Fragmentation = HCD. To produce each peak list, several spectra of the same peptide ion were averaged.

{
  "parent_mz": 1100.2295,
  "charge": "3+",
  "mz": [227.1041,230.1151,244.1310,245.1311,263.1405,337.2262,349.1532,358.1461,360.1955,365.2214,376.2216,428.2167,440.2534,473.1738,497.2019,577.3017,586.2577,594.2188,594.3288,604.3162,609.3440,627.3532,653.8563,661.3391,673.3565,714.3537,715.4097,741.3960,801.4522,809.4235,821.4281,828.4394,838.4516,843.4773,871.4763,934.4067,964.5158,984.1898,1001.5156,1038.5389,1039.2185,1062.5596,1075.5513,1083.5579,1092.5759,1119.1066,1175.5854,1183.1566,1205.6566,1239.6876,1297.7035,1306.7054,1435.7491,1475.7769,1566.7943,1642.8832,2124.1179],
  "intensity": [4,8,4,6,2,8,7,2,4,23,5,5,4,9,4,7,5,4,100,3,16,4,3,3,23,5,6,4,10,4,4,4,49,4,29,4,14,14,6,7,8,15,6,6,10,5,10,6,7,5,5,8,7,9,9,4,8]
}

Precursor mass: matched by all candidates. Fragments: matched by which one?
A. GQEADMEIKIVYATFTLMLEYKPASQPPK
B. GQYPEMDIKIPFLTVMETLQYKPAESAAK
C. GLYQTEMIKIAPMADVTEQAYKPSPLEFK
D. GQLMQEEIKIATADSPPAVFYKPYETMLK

B
The matched b and y ions number 2 for A, 19 for B, 1 for C and 1 for D.

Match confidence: secure
Annotated peaks: {"227.1041": "int PE", "230.1151": "int SAA", "244.1310": "y5-18(2+)", "245.1311": "int PF", "349.1532": "b3", "358.1461": "int PEM", "376.2216": "y4", "473.1738": "int PEMD", "586.2577": "int PEMDI", "594.3288": "y11-18(2+)", "653.8563": "y12(2+)", "673.3565": "y7", "714.3537": "int PEMDIK", "801.4522": "y8", "934.4067": "b8", "964.5158": "y9", "984.1898": "y26(3+)", "1038.5389": "y27(3+)", "1062.5596": "y19(2+)", "1075.5513": "y10-17", "1092.5759": "y10", "1119.1066": "y20(2+)", "1175.5854": "b10", "1183.1566": "y21(2+)", "1205.6566": "y11", "1239.6876": "y22(2+)", "1306.7054": "y12", "1435.7491": "y13", "1475.7769": "y26(2+)", "1566.7943": "y14", "2124.1179": "y19"}